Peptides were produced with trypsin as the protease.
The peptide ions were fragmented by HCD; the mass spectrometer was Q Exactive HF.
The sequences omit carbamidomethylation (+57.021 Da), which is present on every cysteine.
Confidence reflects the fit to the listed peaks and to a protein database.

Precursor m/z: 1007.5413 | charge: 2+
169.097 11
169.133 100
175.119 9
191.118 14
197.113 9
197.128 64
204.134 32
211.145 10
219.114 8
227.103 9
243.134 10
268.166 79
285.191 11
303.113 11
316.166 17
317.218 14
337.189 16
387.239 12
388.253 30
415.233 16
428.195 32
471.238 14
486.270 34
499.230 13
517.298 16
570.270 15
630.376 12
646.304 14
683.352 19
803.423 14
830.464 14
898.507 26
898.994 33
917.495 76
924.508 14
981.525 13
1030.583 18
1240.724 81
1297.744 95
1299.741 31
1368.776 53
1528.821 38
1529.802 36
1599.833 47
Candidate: FAPVACAGPLLSAELEALGK - 99%
Calculated monoisotopic mass: 2013.0605 Da
Precursor error: +3.7 ppm
Matched intensity: 77%
Residues the ladder does not order: F1-A2, P9-L10, A13-E14, G19-K20
What each peak is:
m/z 169.097: int(AP)
m/z 169.133: int(PV-CO)
m/z 191.118: a2
m/z 197.128: int(PV)
m/z 204.134: y2
m/z 211.145: int(PL)
m/z 219.114: b2
m/z 243.134: int(EL)
m/z 268.166: int(APV)
m/z 303.113: int(ACA)
m/z 316.166: b3
m/z 317.218: y3
m/z 387.239: a4
m/z 388.253: y4
m/z 415.233: b4
m/z 428.195: int(PVAC)
m/z 486.270: b5
m/z 517.298: y5
m/z 630.376: y6
m/z 646.304: b6
m/z 830.464: y8
m/z 917.495: y9
m/z 1030.583: y10
m/z 1240.724: y12
m/z 1297.744: y13
m/z 1368.776: y14
m/z 1528.821: y15
m/z 1599.833: y16